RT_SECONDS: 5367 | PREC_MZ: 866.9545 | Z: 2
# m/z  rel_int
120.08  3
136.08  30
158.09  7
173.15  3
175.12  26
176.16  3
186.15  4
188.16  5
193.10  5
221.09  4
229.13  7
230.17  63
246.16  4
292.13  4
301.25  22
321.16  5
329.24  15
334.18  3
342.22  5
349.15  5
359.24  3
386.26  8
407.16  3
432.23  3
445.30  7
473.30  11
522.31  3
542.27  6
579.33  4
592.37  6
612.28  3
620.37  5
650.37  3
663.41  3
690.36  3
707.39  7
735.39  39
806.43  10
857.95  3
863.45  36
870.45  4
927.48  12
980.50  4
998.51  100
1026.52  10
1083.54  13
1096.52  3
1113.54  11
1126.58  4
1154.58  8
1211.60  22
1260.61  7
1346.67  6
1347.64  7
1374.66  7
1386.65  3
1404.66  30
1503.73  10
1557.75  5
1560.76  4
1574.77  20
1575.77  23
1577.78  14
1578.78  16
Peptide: [+229.1629]-VGSFDAGYGAGYLAR
ID confidence: 99%
Close rivals: -
Formula: C76[13C]4H118N19[15N]O23
Calculated mass: 1731.8783 Da
Share of listed intensity explained: 82%
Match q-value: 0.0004
Protein: 1,4-dihydroxy-2-naphthoyl-CoA synthase (menB, B8FTZ0)
Protein positions: 153-167
Protein's organism: Desulfitobacterium hafniense
Peak assignments: 175.12 y1; 246.16 y2; 359.24 y3; 522.31 y4; 579.33 y5; 650.37 y6; 707.39 y7; 870.45 y8; 927.48 y9; 998.51 y10; 1113.54 y11; 1260.61 y12; 1347.64 y13; 1404.66 y14; 329.24 b1; 386.26 b2; 473.30 b3; 620.37 b4; 735.39 b5; 806.43 b6; 863.45 b7; 1026.52 b8; 1083.54 b9; 1154.58 b10; 1211.60 b11; 1374.66 b12; 158.09 y1-NH3; 229.13 y2-NH3; 342.22 y3-NH3; 690.36 y7-NH3; 1096.52 y11-NH3; 1386.65 y14-H2O; 301.25 a1; 445.30 a3; 592.37 a4; 1126.58 a10; 1346.67 a12; 857.95 parent-H2O²⁺; 193.10 GY-CO internal; 221.09 GY internal; 292.13 GSF internal; 334.18 GYL internal; 349.15 AGYG internal; 407.16 GSFD internal; 120.08 imm(F); 136.08 imm(Y); 230.17 whole tag

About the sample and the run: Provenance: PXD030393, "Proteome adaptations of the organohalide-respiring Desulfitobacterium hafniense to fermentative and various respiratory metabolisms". The sample material stems from Desulfitobacterium hafniense DCB-2. Recorded for this sample: strain: DCB-2; material: cells; extract: OFF-Gel peptide fraction; fraction: 06. Proteins were cut into peptides with trypsin. Instrument used: Orbitrap Fusion Lumos. Fragmentation used: HCD.